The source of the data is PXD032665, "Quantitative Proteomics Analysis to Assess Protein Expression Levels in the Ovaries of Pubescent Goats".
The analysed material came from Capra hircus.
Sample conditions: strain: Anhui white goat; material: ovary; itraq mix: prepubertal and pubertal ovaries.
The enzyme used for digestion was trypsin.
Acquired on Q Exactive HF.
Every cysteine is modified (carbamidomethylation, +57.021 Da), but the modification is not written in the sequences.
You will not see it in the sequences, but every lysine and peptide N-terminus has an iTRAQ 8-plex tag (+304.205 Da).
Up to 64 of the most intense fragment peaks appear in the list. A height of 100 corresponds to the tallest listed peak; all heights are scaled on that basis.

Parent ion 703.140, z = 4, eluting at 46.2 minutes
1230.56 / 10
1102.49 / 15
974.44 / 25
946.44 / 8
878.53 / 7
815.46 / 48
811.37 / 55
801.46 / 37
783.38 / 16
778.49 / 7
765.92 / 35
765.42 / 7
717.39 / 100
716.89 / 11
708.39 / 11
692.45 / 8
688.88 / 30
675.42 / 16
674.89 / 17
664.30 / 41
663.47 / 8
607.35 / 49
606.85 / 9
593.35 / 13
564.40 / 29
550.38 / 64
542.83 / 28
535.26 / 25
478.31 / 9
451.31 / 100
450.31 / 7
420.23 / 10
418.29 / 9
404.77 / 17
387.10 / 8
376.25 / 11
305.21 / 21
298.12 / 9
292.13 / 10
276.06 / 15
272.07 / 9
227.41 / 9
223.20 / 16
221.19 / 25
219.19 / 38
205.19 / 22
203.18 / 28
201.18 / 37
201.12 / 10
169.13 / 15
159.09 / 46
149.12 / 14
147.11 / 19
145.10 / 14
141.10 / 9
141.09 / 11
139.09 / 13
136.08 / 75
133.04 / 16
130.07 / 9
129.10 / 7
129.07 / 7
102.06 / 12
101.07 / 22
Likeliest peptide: AKFEEYGPVIECDIVK, near certain, 99%
Modified residues: only the fixed ones; Chemical formula: C107[13C]21H205N28[15N]3O36S; Theoretical neutral mass: 2808.5500 Da; Matched intensity: 45%; Cleavages seen: 13 of 15; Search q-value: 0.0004; Observed mass: 2808.531 Da
Assigned peaks: {"717.39": "b7 2+", "451.31": "y1", "136.08": "Imm-Y", "550.38": "y2", "607.35": "b5 2+", "815.46": "b9 2+", "765.92": "b8 2+", "688.88": "b6 2+", "542.83": "b4 2+", "305.21": "intact tag", "404.77": "b2 2+", "133.04": "Imm-C(cam)", "276.06": "internal CD", "102.06": "Imm-E", "376.25": "b1", "708.39": "b7-H2O 2+", "478.31": "b3 2+", "663.47": "y3", "778.49": "y4"}